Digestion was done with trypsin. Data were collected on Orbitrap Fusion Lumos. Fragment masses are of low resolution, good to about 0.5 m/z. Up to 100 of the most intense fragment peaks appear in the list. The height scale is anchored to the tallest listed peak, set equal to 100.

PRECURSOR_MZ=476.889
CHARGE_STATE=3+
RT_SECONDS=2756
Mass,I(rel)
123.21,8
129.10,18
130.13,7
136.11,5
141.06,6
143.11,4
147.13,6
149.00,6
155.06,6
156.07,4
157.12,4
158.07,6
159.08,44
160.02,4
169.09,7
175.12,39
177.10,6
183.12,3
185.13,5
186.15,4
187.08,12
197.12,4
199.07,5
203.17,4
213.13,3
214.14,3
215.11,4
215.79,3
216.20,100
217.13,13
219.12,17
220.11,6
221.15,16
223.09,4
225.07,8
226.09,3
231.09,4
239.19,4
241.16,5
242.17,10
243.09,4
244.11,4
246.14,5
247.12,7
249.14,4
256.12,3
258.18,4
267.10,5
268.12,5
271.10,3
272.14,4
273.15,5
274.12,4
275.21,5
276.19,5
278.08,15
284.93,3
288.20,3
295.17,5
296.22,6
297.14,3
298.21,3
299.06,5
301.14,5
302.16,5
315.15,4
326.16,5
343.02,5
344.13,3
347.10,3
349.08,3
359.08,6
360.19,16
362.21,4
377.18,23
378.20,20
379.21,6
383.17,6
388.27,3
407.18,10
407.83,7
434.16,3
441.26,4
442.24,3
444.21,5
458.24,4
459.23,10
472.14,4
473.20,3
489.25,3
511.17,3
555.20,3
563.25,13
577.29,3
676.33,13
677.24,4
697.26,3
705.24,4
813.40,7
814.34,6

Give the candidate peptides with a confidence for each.
DASVNEHIEQMR (confidence 99%)

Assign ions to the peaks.
175.12,y1
563.25,y4
676.33,y5
813.40,y6
407.18,y6++
187.08,b2
377.18,b7++
159.08,a2
246.14,a3
459.23,a5
677.24,y5 iso1

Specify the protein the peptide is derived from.
UvrABC system protein B (uvrB, P0A8F9), residues 112 to 123.

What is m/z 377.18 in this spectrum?
The peak at m/z 377.18 is assigned to b7++, which represents the first 7 residues (DASVNEH), charge 2+.

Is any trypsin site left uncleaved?
There are none.

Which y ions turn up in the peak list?
y1, y4, y5 and y6.